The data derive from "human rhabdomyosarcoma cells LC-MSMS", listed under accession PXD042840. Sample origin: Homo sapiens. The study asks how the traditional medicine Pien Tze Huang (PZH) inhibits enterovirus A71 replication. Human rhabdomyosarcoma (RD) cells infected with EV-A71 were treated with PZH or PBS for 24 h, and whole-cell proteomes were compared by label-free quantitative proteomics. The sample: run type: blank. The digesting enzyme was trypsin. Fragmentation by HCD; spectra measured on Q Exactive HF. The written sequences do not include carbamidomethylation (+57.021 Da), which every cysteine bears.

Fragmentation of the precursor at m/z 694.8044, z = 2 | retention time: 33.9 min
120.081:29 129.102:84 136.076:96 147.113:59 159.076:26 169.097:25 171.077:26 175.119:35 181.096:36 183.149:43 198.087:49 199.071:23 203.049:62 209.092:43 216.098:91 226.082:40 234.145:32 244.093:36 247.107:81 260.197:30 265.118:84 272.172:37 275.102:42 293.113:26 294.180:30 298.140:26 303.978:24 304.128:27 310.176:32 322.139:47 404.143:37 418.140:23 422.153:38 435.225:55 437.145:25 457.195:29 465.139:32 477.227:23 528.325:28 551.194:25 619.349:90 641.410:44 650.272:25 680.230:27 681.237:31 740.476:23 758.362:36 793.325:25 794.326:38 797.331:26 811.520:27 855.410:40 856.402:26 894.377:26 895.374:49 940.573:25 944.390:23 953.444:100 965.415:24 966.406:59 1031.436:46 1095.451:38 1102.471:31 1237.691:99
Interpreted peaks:
imm. F 120.081
y1-H2O+ 129.102
y1+ 147.113
b2+ 159.076
b3-H2O+ 198.087
b3+ 216.098
y2+ 234.145
y7+ 797.331
y9+ 1031.436
y10+ 1102.471
Top candidate: GTGAASFDEFGN[+0.9840]SK
Conf.: 0.90
Modified residues: deamidation on N12
Theoretical neutral mass: 1387.5892 Da
Error: +3.6 ppm
Share of listed intensity explained: 18%
Bonds covered: 7 of 13
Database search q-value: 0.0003
Protein match: Transcription initiation factor IIB (GTF2B, Q00403)
Taxon: Homo sapiens
Order not shown by the fragments: G1-T2, S6-F7, D8-N12